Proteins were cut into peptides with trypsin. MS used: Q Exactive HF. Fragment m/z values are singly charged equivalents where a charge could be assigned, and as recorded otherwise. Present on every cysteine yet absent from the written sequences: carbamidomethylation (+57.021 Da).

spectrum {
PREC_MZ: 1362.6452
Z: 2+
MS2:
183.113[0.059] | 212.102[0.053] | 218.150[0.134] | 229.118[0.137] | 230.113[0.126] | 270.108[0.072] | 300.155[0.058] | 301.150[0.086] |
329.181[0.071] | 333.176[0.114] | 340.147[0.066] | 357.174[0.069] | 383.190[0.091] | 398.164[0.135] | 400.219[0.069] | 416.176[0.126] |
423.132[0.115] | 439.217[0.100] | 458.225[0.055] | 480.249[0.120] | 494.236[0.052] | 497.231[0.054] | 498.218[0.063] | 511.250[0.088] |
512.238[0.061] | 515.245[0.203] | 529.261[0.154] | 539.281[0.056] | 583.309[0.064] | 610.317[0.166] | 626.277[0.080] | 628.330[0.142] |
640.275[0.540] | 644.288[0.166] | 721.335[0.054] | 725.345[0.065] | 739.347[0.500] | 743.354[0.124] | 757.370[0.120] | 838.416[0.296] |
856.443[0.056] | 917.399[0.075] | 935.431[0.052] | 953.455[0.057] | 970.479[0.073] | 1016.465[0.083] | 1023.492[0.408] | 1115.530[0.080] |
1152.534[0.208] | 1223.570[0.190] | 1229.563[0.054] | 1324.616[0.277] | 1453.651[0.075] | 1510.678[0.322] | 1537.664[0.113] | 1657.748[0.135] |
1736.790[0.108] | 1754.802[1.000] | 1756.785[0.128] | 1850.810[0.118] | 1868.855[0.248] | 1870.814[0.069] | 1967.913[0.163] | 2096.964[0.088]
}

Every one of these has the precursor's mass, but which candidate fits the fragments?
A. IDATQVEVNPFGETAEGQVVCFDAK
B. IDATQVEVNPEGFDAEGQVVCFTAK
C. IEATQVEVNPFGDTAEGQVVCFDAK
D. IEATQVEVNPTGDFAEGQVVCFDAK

Choose A, IDATQVEVNPFGETAEGQVVCFDAK. The counts of b and y ions that match are 24 for A, 14 for B, 10 for C and 9 for D.

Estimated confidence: 99%
Peak identities: 212.10: internal NP, 218.15: y2, 229.12: b2, 230.11: internal TQ, 300.16: b3, 301.15: internal ATQ, 329.18: internal TQV, 333.18: y3, 357.17: internal QVE, 383.19: b4-H2O, 400.22: internal ATQV, 416.18: internal DATQ, 423.13: internal CFD, 458.23: internal TQVE, 480.25: y4, 511.25: b5-H2O, 512.24: b5-NH3, 529.26: b5, 610.32: b6-H2O, 628.33: b6, 640.28: y5, 721.34: y6-H2O, 739.35: y6, 757.37: b7, 838.42: y7, 856.44: b8, 953.46: b9-NH3, 970.48: b9, 1023.49: y9, 1152.53: y10, 1223.57: y11, 1324.62: y12, 1453.65: y13, 1510.68: y14, 1657.75: y15, 1736.79: y16-H2O, 1754.80: y16, 1868.86: y17, 1967.91: y18, 2096.96: y19